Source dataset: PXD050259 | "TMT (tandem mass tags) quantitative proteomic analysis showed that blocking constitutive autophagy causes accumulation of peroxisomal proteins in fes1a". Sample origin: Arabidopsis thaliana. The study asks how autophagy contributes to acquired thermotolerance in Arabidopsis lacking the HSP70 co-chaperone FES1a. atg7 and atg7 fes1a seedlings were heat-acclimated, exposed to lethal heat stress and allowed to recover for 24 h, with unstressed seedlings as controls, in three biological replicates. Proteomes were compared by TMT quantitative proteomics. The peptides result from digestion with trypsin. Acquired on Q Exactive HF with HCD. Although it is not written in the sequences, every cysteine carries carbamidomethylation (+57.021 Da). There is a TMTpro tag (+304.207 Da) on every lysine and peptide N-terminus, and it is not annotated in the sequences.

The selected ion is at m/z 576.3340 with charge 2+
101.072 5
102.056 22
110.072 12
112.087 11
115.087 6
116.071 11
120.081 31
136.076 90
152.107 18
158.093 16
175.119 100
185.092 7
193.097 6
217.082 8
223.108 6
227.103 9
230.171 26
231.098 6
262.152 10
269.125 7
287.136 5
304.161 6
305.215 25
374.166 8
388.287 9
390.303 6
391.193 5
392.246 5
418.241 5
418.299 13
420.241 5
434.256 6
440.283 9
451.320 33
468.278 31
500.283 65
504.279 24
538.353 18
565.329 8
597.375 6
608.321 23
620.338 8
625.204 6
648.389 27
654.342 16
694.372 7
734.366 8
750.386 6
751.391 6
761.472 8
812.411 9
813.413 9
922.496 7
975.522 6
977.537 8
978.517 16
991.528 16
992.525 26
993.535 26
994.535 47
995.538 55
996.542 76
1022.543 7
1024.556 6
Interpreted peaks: 175.119 is y1 +R | 304.161 is y2 +E | 391.193 is y3 +S | 504.279 is y4 +I | 734.366 is y6 +TE | 418.299 is b1 +L | 648.389 is b3 +TE | 761.472 is b4 +I | 977.537 is b6 +SE | 158.093 is y1-NH3 | 287.136 is y2-NH3 | 374.166 is y3-NH3 | 390.303 is a1 | 102.056 is imm E | 112.087 is imm R-NH3 | 305.215 is tag ion
Suggested sequence: LTEISER (probable, 95%)
Modifications: only the fixed ones
Formula: C43[13C]7H87N11[15N]2O17
Monoisotopic mass: 1150.6518 Da
Bond coverage: 5 of 6
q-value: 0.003
Stretches of unproven order: T2-E3
Further peaks fit a co-eluting peptide: STDFGYETTTAAR, 3+, precursor 575.29. Ions: 418.241 is y4 | 608.321 is b3 | 620.338 is y6 | 812.411 is b5